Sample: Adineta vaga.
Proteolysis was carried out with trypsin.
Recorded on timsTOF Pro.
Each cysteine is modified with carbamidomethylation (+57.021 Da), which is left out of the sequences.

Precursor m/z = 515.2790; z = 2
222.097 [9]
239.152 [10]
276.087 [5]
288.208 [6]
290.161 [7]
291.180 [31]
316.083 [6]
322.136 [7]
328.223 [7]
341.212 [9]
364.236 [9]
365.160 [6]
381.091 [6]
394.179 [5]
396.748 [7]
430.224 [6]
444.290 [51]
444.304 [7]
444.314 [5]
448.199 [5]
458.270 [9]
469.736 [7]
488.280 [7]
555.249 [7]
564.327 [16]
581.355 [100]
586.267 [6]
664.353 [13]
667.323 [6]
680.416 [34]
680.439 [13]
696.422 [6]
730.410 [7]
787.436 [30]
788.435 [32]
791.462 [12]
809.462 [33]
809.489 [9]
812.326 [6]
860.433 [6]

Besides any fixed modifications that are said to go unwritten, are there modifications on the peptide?
The answer is no.

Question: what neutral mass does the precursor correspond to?
In daltons, 1028.543, from (m/z − 1.00728) × 2.

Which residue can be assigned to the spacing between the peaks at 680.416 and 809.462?
The match is glutamate (E): gap 129.046, residue mass 129.043.

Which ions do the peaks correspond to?
288.208: y2 +IR; 444.290: y4 +GV; 581.355: y5 +H; 291.180: y5^2; 680.416: y6 +V; 809.462: y7 +E; 586.267: b5; 564.327: y5-NH3; 791.462: y7-H2O; 322.136: a3

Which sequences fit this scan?
- GYEVHGVIR, probability 99%

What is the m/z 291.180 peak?
The annotation at m/z 291.180 is y5^2, which stands for the last 5 residues (HGVIR), charge 2+.